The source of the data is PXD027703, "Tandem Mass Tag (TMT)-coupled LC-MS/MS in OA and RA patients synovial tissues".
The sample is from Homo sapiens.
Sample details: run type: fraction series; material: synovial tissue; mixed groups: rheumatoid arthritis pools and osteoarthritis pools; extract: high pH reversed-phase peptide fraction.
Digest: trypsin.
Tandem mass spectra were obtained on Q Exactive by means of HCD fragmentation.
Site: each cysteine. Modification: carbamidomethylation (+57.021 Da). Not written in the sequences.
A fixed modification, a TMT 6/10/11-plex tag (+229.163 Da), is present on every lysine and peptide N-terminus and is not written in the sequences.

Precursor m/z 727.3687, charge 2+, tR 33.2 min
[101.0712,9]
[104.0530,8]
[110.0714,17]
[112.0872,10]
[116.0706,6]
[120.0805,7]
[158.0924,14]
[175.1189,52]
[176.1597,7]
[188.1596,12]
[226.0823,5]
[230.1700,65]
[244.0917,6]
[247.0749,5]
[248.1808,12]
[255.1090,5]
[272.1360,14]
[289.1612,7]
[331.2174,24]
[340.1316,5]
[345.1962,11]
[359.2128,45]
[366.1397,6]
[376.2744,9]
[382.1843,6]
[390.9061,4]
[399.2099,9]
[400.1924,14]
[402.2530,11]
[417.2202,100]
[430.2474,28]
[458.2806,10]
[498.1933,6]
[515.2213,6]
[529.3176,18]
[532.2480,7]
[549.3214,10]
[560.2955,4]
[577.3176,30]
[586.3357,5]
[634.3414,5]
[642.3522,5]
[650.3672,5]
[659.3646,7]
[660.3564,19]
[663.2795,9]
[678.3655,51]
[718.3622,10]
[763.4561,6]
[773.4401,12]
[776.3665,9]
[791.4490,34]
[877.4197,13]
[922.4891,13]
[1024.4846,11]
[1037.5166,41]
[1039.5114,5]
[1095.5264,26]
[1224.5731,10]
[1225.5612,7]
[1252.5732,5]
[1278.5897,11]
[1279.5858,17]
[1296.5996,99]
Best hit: EAFTIMDQNR (95%)
Formula: C59[13C]4H101N16[15N]O20S
Monoisotopic mass: 1452.7234 Da
Precursor error: -0.4 ppm
Bonds covered: 9 of 9
Neutral mass: 1452.723 Da
Explained peaks: [(417.2202, "y3+"), (230.1700, "whole tag"), (175.1189, "y1+"), (678.3655, "b4+"), (359.2128, "b1+"), (1037.5166, "b7+"), (791.4490, "b5+"), (577.3176, "b3+"), (430.2474, "b2+"), (1095.5264, "y9+"), (331.2174, "a1+"), (660.3564, "b4-H2O+"), (272.1360, "y2-NH3+"), (400.1924, "y3-NH3+"), (158.0924, "y1-NH3+"), (877.4197, "y7+"), (922.4891, "b6+"), (773.4401, "b5-H2O+"), (1024.4846, "y8+"), (402.2530, "a2+"), (549.3214, "a3+"), (112.0872, "R-NH3 immonium"), (718.3622, "prec-H2O++"), (101.0712, "Q immonium"), (776.3665, "y6+"), (399.2099, "y3-H2O+"), (104.0530, "M immonium"), (289.1612, "y2+"), (532.2480, "y4+"), (120.0805, "F immonium"), (763.4561, "a5+"), (515.2213, "y4-NH3+"), (244.0917, "internal DQ"), (247.0749, "internal MD"), (650.3672, "a4+")]